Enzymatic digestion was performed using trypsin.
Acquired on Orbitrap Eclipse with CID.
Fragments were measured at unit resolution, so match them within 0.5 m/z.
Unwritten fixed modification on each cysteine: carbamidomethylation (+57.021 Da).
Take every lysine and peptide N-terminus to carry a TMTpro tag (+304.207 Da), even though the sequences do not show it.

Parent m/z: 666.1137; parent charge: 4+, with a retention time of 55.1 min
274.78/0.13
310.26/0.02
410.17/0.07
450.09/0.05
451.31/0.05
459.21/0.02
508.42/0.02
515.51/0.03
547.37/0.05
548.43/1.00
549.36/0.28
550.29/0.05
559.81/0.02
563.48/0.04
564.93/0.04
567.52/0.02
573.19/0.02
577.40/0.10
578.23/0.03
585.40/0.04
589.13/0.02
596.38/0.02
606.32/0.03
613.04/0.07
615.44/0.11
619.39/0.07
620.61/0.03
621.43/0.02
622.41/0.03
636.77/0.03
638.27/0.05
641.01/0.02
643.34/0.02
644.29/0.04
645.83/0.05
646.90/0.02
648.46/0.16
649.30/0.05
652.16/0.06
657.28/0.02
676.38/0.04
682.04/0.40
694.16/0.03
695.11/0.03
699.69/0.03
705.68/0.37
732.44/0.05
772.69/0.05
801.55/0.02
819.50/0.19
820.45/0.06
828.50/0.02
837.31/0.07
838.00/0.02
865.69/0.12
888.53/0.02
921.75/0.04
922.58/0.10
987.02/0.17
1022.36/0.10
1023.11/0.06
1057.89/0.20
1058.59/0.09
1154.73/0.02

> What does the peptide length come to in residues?
Number of residues: 19.

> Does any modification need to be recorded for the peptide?
No, there is none to report.

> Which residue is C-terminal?
It is lysine (K).

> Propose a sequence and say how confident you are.
QGELSPVEDQREGLEAAPK
Assignment confidence: 98%
Other candidates: none

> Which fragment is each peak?
548.43 (y2+) | 682.04 (y16+++) | 549.36 (y2+ iso1) | 1057.89 (b17++) | 819.50 (y5+ or b5+) | 274.78 (y2++) | 865.69 (b13++) | 615.44 (y14+++) | 1022.36 (y16++ or b16++) | 732.44 (b4+)

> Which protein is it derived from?
Epithelial-stromal interaction protein 1 (EPSTI1, Q96J88), residues 31 to 49.

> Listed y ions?
y2, y14 and y16.

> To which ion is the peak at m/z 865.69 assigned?
The peak at m/z 865.69 belongs to b13++, i.e. the first 13 residues (QGELSPVEDQREG), charge 2+.

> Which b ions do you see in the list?
b4, b13 and b17.